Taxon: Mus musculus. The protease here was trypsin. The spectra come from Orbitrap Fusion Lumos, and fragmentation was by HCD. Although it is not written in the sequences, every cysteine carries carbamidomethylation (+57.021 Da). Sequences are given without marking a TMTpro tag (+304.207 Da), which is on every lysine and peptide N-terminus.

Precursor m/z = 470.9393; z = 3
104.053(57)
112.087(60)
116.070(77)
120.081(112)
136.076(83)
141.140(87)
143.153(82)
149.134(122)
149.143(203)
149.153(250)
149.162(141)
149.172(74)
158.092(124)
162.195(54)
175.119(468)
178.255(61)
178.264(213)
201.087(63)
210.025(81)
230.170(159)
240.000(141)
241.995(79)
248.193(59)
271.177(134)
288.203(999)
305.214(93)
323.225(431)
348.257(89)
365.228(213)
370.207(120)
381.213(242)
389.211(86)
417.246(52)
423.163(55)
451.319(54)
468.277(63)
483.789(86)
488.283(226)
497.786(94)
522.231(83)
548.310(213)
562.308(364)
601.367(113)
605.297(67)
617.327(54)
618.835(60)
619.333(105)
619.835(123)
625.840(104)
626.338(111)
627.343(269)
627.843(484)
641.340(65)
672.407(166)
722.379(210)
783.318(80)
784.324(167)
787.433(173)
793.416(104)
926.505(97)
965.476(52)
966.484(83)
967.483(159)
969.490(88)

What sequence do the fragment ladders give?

For precursor m/z 470.9393 and charge 3+: neutral mass 1409.796 Da.

y series from the C-terminal end, starting value H2O + H+ (19.018):
y1 175.119: +156.101 = R
y2 288.203: +113.084 = L/I
y3 417.246: +129.043 = E
y4 488.283: +71.037 = A
y5 601.367: +113.084 = L/I
y6 672.407: +71.040 = A
y7 787.433: +115.026 = D
Whole peptide (MH+) minus the last y ion: 623.37 = possibly R + Y, after taking off the terminal +304.21

Combined: {623.37}DALAELR. These steps give only the mass of each gap. L stands for leucine or isoleucine, which have the same mass.

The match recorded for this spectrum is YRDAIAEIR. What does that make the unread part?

623.37: (tmtpro)-YR, 623.372 by calculation
Its calculated mass is 1409.795 Da, and the precursor gives 1409.796.

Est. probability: 99%
Marked peaks: 112.087 (immonium R-NH3); 136.076 (immonium Y); 158.092 (y1-NH3); 175.119 (y1); 271.177 (y2-NH3); 288.203 (y2); 305.214 (tag ion); 370.207 (b3 2+); 417.246 (y3); 468.277 (b1); 488.283 (y4); 497.786 (b6 2+); 562.308 (b7 2+); 601.367 (y5); 672.407 (y6); 722.379 (b3-NH3); 787.433 (y7); 793.416 (b4-NH3); 926.505 (y8-NH3)